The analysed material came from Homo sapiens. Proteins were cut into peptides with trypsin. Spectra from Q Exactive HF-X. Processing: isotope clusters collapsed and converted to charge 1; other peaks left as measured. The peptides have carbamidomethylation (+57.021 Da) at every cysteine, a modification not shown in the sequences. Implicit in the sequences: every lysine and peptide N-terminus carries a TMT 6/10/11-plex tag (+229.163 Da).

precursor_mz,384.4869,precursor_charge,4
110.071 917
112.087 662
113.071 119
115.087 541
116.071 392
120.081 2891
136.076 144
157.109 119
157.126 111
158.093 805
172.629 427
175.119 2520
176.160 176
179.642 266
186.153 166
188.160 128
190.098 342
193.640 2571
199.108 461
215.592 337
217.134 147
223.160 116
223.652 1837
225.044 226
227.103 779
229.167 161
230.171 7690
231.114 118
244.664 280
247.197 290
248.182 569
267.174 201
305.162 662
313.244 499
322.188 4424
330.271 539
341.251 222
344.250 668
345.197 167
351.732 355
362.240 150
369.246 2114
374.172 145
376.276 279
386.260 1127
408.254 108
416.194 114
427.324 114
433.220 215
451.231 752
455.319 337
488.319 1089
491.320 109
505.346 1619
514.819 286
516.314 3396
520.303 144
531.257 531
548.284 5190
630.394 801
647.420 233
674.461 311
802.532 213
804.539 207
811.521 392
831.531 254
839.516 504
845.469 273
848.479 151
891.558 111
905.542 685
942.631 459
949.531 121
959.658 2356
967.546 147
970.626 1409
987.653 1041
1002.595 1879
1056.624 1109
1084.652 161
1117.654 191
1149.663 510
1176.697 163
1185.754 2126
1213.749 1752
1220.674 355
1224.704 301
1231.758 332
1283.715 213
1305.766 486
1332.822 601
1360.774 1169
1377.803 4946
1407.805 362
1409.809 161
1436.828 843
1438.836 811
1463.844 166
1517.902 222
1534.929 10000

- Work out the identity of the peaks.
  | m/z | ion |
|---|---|
| 112.087 | imm(R-17) |
| 120.081 | imm(F) |
| 157.109 | y1-18 |
| 158.093 | y1-17 |
| 175.119 | y1 |
| 193.640 | b1^2 |
| 230.171 | whole tag |
| 267.174 | b2^2 |
| 305.162 | y2-17 |
| 322.188 | y2 |
| 362.240 | b5^3 |
| 374.172 | int. PEF |
| 433.220 | y3-18 |
| 451.231 | y3 |
| 505.346 | a2 |
| 516.314 | b2-17 |
| 531.257 | y4-17 |
| 548.284 | y4 |
| 630.394 | b3 |
| 905.542 | y5 |
| 959.658 | a4 |
| 970.626 | b4-17 |
| 987.653 | b4 |
| 1002.595 | y6 |
| 1149.663 | y7 |
| 1185.754 | a6 |
| 1213.749 | b6 |
| 1534.929 | parent |

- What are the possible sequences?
  RFPKPEFR [0.99]

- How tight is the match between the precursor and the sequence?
  Calc. m/z 384.4869, error 0.0 ppm.

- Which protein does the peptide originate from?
  Transcription intermediary factor 1-alpha (TRIM24, O15164), residues 1009 to 1016.

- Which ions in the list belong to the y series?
  y1, y2, y3, y4, y5, y6 and y7.